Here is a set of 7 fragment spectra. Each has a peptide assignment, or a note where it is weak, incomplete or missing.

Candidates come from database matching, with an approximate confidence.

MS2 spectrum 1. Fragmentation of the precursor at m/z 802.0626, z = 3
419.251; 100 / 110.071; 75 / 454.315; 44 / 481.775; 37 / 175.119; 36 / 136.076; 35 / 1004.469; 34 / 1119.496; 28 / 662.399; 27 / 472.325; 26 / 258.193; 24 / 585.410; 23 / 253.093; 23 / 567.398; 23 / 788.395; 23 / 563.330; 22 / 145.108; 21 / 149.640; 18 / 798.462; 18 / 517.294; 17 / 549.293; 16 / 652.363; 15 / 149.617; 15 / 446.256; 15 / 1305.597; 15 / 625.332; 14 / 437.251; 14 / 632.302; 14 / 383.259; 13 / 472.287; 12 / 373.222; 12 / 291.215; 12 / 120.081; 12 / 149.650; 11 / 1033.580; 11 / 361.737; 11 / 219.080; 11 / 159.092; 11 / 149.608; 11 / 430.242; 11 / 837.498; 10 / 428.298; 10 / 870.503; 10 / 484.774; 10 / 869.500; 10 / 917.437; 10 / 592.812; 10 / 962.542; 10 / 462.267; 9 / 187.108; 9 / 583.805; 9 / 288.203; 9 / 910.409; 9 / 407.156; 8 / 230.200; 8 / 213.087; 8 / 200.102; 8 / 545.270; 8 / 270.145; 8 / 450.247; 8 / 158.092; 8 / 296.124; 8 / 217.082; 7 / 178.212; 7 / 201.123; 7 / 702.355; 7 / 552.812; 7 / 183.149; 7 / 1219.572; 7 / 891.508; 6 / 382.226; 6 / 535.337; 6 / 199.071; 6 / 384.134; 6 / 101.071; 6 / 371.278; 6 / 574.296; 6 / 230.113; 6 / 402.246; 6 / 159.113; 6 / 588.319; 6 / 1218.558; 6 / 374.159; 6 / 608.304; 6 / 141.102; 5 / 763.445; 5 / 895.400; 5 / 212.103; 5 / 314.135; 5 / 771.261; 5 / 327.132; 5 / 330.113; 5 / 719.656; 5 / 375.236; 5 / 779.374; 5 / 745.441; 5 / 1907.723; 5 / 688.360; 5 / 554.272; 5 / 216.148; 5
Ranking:
1. (itraq4)-LITLHDMESVDSEYYSSLR as its M+2 isotope	99%
Identified fragments: 110.07 -> immonium H; 136.08 -> immonium Y; 145.11 -> cleaved tag; 158.09 -> y1-NH3; 159.11 -> internal SV-CO; 175.12 -> y1; 187.11 -> internal SV; 199.07 -> internal ES-H2O; 201.12 -> internal SL; 217.08 -> internal ES; 230.20 -> a1; 253.09 -> internal HD; 258.19 -> b1; 288.20 -> y2; 327.13 -> internal YY; 361.74 -> b5++; 371.28 -> b2; 375.24 -> y3; 384.13 -> internal HDM; 419.25 -> b6++; 454.32 -> b3-H2O; 462.27 -> y4; 472.33 -> b3; 484.77 -> b7++; 549.29 -> b8++; 567.40 -> b4-H2O; 583.81 -> b9-H2O++; 585.41 -> b4; 592.81 -> b9++; 608.30 -> y5-NH3; 625.33 -> y5; 788.40 -> y6; 837.50 -> b6; 917.44 -> y7; 1004.47 -> y8; 1119.50 -> y9; 1218.56 -> y10; 1219.57 -> y10 isotope; 1305.60 -> y11

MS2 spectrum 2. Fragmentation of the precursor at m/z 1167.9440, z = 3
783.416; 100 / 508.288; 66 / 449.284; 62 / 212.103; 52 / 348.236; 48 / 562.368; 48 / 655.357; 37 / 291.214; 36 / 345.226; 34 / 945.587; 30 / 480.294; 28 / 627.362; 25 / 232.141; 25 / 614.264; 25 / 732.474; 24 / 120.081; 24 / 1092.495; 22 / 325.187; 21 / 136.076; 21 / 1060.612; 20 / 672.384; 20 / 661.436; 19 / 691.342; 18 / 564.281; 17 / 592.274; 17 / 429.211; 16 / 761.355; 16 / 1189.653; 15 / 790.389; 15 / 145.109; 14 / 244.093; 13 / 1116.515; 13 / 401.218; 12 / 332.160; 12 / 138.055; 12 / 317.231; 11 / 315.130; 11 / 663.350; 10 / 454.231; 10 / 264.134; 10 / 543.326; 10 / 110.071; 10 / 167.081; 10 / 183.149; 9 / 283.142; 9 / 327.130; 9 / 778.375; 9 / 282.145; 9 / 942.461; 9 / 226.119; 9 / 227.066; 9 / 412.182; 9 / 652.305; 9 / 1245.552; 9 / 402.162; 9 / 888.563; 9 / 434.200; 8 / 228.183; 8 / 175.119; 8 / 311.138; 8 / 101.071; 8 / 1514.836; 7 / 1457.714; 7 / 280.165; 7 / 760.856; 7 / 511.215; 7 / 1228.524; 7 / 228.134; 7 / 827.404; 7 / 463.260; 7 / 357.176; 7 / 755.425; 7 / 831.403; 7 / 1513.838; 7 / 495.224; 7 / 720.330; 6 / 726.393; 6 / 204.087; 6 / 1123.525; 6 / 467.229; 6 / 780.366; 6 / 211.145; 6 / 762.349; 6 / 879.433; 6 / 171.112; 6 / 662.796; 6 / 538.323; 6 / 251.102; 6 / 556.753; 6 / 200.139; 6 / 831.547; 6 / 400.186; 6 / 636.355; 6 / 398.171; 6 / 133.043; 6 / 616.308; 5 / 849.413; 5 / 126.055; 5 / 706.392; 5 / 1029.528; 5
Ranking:
1. (itraq4)-SIYFQPPSFYVSAQDLPNIEN(deam)GGVAVLTGK(itraq4) as its M+1 isotope	90%
Identified fragments: 101.07 -> immonium Q; 120.08 -> immonium F; 136.08 -> immonium Y; 145.11 -> cleaved tag; 171.11 -> internal VA; 183.15 -> internal LP-CO; 200.14 -> internal NI-CO; 211.15 -> internal LP; 212.10 -> internal PN; 226.12 -> internal QP; 228.13 -> internal NI; 232.14 -> b1; 244.09 -> internal QD; 264.13 -> internal PPS-H2O; 282.15 -> internal PPS; 283.14 -> internal YF-CO; 291.21 -> y1; 311.14 -> internal YF; 315.13 -> internal AQD; 317.23 -> a2; 325.19 -> internal LPN; 332.16 -> internal PSF; 345.23 -> b2; 348.24 -> y2; 357.18 -> internal QDL; 398.17 -> internal SFY; 402.16 -> internal SAQD; 429.21 -> internal PPSF; 449.28 -> y3; 454.23 -> internal QDLP; 480.29 -> a3; 495.22 -> internal PSFY; 508.29 -> b3; 562.37 -> y4; 592.27 -> internal PPSFY; 627.36 -> a4; 655.36 -> b4; 661.44 -> y5; 691.34 -> internal PPSFYV; 732.47 -> y6; 755.43 -> a5; 783.42 -> b5; 831.55 -> y7; 888.56 -> y8; 945.59 -> y9; 1060.61 -> y10; 1189.65 -> y11; 1513.84 -> y14; 1514.84 -> y14 isotope

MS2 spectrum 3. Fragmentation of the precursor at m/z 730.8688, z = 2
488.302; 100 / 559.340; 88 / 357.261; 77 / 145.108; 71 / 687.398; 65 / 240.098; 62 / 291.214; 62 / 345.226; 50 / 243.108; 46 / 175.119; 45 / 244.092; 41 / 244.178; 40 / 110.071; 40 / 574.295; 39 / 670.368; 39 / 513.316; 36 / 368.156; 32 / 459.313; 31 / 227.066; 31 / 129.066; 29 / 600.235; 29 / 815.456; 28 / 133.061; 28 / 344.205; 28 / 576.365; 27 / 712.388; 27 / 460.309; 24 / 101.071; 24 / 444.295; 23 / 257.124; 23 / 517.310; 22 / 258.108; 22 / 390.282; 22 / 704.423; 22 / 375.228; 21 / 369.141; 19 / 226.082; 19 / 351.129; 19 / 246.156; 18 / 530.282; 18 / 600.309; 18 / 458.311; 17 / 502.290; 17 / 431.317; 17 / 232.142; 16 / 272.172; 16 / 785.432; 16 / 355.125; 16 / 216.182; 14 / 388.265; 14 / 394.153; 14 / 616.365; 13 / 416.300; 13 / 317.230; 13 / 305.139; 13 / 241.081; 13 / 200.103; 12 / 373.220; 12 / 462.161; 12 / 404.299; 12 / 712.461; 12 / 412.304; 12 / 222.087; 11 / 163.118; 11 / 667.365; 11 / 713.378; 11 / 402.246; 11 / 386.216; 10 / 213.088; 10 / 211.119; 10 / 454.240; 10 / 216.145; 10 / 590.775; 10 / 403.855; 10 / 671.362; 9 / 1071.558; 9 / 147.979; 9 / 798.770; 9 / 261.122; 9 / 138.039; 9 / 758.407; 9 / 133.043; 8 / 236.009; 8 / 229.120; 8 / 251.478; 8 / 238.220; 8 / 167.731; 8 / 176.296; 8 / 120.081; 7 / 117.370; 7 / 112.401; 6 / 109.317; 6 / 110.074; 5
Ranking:
1. (itraq4)-VLMAQQQQEQN	99%
Identified fragments: 101.07 -> immonium Q; 133.06 -> y1; 145.11 -> cleaved tag; 216.18 -> a1; 243.11 -> y2-H2O; 244.09 -> y2-NH3; 244.18 -> b1; 261.12 -> y2; 357.26 -> b2; 460.31 -> a3; 488.30 -> b3; 559.34 -> b4; 670.37 -> b5-NH3; 687.40 -> b5; 815.46 -> b6

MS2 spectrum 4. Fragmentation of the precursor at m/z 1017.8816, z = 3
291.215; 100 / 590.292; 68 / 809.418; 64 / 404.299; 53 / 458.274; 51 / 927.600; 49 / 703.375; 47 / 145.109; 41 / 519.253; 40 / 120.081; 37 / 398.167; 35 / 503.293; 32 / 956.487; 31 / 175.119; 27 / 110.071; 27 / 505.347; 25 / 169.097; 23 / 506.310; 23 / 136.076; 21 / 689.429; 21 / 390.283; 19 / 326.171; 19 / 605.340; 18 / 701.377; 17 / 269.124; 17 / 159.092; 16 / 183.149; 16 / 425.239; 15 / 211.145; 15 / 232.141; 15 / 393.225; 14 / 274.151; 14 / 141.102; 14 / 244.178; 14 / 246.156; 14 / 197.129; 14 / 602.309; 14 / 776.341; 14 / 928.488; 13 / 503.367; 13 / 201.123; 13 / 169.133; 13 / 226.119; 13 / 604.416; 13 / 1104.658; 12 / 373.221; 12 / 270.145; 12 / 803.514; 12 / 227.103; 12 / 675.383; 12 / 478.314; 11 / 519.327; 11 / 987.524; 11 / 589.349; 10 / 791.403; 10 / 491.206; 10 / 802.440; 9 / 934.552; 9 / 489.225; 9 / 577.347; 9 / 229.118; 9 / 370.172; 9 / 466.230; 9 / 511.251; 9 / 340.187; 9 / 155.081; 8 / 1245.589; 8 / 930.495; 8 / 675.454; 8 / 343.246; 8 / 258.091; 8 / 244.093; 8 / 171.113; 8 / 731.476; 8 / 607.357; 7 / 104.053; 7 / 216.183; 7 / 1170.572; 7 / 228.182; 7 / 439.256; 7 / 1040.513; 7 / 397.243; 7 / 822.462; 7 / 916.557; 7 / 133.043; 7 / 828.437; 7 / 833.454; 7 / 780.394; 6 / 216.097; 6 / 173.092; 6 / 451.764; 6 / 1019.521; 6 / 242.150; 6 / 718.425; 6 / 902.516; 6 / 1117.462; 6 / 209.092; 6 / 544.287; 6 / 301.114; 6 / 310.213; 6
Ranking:
1. (itraq4)-TFITSDFMTGVPATPGNEIPVEVVLK(itraq4) as its M+1 isotope	75%
2. (itraq4)-TFITSDFMTGVPATPGN(deam)EIPVEVVLK(itraq4)	15%
The extra dalton could be deamidation or an isotope peak.
Identified fragments, taking the likeliest candidate: 104.05 -> immonium M; 120.08 -> immonium F; 145.11 -> cleaved tag; 246.16 -> b1; 269.12 -> internal PGN; 270.15 -> internal PAT; 291.22 -> y1; 301.11 -> internal GNE; 310.21 -> internal IPV; 326.17 -> internal PVE; 340.19 -> internal EIP; 370.17 -> internal TPGN; 393.23 -> b2; 398.17 -> internal PGNE; 404.30 -> y2; 425.24 -> internal PVEV; 439.26 -> internal EIPV; 478.31 -> a3; 503.37 -> y3; 506.31 -> b3; 511.25 -> internal PGNEI; 589.35 -> b4-H2O; 607.36 -> b4; 731.48 -> y5; 791.40 -> b6-H2O; 809.42 -> b6; 927.60 -> y7; 928.49 -> a7; 956.49 -> b7; 1170.57 -> b9-H2O; 1245.59 -> b10

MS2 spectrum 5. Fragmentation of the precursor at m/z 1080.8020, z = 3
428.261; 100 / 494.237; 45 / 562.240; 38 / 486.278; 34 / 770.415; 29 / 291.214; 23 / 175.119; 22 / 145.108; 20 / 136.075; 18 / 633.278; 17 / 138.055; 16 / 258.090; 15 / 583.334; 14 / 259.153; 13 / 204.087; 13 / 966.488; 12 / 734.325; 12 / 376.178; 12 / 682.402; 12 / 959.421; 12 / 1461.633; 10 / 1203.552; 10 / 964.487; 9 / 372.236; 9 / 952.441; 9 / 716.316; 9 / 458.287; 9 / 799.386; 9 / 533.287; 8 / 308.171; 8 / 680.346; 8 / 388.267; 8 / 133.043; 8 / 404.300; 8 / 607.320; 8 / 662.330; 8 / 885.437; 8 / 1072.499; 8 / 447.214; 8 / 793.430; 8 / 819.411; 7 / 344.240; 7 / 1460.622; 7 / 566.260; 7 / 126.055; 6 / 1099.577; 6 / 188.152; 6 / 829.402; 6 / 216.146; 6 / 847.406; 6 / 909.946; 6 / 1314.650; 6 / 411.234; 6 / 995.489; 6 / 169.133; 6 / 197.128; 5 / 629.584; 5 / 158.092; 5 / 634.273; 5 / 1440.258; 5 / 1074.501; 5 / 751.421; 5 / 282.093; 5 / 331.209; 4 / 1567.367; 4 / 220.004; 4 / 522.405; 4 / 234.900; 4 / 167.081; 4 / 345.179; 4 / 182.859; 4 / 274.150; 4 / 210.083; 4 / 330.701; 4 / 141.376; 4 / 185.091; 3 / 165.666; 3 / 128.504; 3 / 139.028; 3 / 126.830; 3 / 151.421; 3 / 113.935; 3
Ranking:
1. (itraq4)-NLNPVC(cam)GDDGQTYSNPC(cam)MLC(cam)HENLMR as its M+1 isotope	98%
Identified fragments: 133.04 -> immonium C(cam); 136.08 -> immonium Y; 145.11 -> cleaved tag; 158.09 -> y1-NH3; 175.12 -> y1; 259.15 -> b1; 344.24 -> a2; 372.24 -> b2; 458.29 -> a3; 486.28 -> b3; 494.24 -> internal HENL; 533.29 -> y4; 583.33 -> b4; 662.33 -> y5; 682.40 -> b5; 799.39 -> y6; 959.42 -> y7; 1072.50 -> y8; 1203.55 -> y9; 1460.62 -> y11; 1461.63 -> y11 isotope

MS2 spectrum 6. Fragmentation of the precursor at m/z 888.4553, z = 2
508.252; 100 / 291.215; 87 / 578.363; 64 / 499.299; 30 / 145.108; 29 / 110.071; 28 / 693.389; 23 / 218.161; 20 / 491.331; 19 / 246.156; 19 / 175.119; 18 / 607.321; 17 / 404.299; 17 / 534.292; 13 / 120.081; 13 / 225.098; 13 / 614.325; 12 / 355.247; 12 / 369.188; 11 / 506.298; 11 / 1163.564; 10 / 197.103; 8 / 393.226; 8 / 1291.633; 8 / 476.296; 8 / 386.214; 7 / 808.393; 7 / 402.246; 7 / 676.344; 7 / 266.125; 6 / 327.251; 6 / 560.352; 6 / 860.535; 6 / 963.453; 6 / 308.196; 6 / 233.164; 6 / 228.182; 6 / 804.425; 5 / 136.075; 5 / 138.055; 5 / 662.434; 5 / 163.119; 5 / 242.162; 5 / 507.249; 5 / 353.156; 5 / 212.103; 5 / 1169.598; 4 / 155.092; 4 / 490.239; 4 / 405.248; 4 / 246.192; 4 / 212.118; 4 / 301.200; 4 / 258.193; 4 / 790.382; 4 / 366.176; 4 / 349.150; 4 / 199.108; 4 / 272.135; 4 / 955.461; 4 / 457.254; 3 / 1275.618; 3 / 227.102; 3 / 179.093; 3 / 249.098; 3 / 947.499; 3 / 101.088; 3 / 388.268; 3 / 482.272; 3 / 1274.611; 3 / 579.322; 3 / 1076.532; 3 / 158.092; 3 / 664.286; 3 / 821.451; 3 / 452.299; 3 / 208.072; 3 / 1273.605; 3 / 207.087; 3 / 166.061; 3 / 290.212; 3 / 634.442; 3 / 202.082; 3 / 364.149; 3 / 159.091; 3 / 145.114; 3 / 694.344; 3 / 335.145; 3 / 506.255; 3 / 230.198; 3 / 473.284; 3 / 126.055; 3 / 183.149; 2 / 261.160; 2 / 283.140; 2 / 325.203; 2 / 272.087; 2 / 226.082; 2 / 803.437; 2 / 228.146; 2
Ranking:
1. (itraq4)-TFDVSNFQN(deam)SSIK(itraq4)	99%
Identified fragments: 120.08 -> immonium F; 145.11 -> cleaved tag; 202.08 -> internal SN; 218.16 -> a1; 246.16 -> b1; 291.22 -> y1; 349.15 -> internal SNF; 393.23 -> b2; 404.30 -> y2; 490.24 -> b3-H2O; 491.33 -> y3; 508.25 -> b3; 560.35 -> y4-H2O; 578.36 -> y4; 579.32 -> a4; 607.32 -> b4; 676.34 -> b5-H2O; 693.39 -> y5; 790.38 -> b6-H2O; 803.44 -> y6-H2O; 804.43 -> y6-NH3; 808.39 -> b6; 821.45 -> y6; 955.46 -> b7; 1169.60 -> y9

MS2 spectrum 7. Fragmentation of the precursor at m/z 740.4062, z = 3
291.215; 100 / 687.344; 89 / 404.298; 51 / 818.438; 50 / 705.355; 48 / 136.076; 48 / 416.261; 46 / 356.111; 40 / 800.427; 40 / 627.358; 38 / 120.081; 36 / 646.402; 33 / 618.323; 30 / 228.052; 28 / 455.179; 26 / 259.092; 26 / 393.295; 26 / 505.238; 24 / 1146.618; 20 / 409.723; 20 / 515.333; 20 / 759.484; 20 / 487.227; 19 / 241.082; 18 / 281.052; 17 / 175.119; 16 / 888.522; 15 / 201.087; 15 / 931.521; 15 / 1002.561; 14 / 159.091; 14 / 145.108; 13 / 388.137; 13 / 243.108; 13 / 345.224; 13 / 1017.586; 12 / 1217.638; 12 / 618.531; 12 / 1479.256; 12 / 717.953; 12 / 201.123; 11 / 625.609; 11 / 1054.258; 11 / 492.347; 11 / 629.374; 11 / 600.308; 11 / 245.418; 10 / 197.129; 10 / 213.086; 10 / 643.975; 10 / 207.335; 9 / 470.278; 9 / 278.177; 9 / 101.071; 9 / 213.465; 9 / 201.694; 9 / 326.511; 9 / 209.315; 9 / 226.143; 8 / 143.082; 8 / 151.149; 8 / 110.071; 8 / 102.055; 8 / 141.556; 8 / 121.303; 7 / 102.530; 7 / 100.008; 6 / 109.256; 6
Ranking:
1. (itraq4)-N(deam)GSTISLLAAEEEINQLK(itraq4)	95%
Identified fragments: 101.07 -> immonium Q; 102.06 -> immonium E; 143.08 -> internal AA; 145.11 -> cleaved tag; 201.09 -> internal AE; 201.12 -> internal IS; 241.08 -> internal EE-H2O; 243.11 -> internal NQ; 259.09 -> internal EE; 291.22 -> y1; 388.14 -> internal EEE; 404.30 -> y2; 487.23 -> b4-H2O; 505.24 -> b4; 515.33 -> y3-NH3; 600.31 -> b5-H2O; 618.32 -> b5; 629.37 -> y4-NH3; 646.40 -> y4; 687.34 -> b6-H2O; 705.36 -> b6; 759.48 -> y5; 800.43 -> b7-H2O; 818.44 -> b7; 888.52 -> y6; 931.52 -> b8; 1002.56 -> b9; 1146.62 -> y8; 1217.64 -> y9

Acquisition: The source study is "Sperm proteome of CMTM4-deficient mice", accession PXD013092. This sample is of Mus musculus origin. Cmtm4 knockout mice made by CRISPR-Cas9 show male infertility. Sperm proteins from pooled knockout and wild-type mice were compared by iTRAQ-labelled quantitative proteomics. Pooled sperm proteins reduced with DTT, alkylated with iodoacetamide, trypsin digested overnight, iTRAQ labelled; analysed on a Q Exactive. The sample: material: sperm; itraq mix: Cmtm4 knockout and wild type. Proteins were digested with trypsin. Run on Q Exactive.